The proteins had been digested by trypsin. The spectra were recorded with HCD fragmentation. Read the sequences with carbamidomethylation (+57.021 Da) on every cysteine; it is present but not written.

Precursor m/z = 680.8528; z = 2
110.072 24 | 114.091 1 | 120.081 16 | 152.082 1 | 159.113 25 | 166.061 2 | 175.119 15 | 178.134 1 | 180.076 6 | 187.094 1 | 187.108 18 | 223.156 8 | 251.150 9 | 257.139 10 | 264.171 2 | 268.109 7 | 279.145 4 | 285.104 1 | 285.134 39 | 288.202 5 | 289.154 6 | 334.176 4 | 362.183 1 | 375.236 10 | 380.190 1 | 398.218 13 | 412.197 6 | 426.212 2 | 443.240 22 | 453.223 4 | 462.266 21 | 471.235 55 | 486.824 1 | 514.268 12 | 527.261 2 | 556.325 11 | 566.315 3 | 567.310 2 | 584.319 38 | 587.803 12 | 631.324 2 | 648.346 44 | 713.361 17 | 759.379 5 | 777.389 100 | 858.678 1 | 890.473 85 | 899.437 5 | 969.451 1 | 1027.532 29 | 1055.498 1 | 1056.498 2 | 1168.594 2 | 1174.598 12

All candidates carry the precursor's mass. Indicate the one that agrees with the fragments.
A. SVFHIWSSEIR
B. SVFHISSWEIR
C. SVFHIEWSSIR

Answer: C

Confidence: firm
Peak labels:
110.072 → immonium H
120.081 → immonium F
159.113 → a2
175.119 → y1
187.108 → b2
223.156 → HI-28 internal
251.150 → HI internal
257.139 → FH-28 internal
285.134 → FH internal
288.202 → y2
334.176 → b3
375.236 → y3
380.190 → y6-18^2
398.218 → FHI internal
443.240 → a4
453.223 → b4-18
462.266 → y4
471.235 → b4
514.268 → y8^2
527.261 → FHIE internal
556.325 → a5
584.319 → b5
587.803 → y9^2
631.324 → y5-17
648.346 → y5
713.361 → b6
759.379 → y6-18
777.389 → y6
890.473 → y7
899.437 → b7
1027.532 → y8
1055.498 → b9-18
1056.498 → b9-18+i
1174.598 → y9